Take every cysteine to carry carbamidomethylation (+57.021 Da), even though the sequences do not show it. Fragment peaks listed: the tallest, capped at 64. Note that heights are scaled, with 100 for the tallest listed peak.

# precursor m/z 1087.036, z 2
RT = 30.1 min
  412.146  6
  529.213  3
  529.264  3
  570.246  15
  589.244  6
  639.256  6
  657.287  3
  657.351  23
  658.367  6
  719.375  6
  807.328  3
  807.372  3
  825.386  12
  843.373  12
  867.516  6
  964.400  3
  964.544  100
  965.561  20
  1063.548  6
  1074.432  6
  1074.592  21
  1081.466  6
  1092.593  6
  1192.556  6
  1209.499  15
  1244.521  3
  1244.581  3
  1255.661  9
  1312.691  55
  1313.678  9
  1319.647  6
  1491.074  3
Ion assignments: y6 = 657.351; y9 +PPL = 964.544; y10 +Q = 1092.593; y11 +Y = 1255.661; y12 +G = 1312.691; b10 = 1081.466; y10-H2O = 1074.592; b5-H2O = 570.246; b8-H2O = 843.373
Likeliest peptide: EELDTSSVGYQPPLPADQVK
Probability correct: 90%
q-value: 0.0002
Neutral mass: 2172.057 Da
Residues whose order the peaks leave open: E1-V8, P12-L14, P15-K20

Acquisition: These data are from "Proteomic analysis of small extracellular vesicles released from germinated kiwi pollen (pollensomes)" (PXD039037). The sample was sourced from Actinidia chinensis. Recorded for this sample: material: extracellular vesicles from pollen; treatment: germinated pollen; medium: germination medium (10% sucrose, boric acid, calcium nitrate). The proteins underwent trypsin digestion. The mass spectrometer was TripleTOF 6600.